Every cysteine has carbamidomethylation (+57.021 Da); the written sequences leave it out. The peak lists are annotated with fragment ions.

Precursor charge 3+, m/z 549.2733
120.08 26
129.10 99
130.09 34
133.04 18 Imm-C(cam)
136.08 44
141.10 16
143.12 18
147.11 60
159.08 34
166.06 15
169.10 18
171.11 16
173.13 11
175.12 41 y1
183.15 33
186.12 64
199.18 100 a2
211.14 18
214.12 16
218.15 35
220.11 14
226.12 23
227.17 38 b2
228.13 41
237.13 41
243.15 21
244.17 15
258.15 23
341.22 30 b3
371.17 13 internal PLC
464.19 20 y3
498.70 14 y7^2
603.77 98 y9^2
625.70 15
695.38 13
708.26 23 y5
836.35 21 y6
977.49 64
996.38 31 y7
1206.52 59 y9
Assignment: ILNVPLCKEDCER (confident)
Organism: Homo sapiens
Observed mass: 1644.798 Da
Residues whose order the peaks leave open: P5-L6, E9-D10, C11-E12

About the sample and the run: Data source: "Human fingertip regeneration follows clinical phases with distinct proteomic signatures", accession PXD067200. Taxon: Homo sapiens. Sample details: material: wound fluid; clinical group: fingertip amputation wound; treatment: silicone finger cap. Digestion was done with trypsin. The experiment used Q Exactive HF as its mass spectrometer.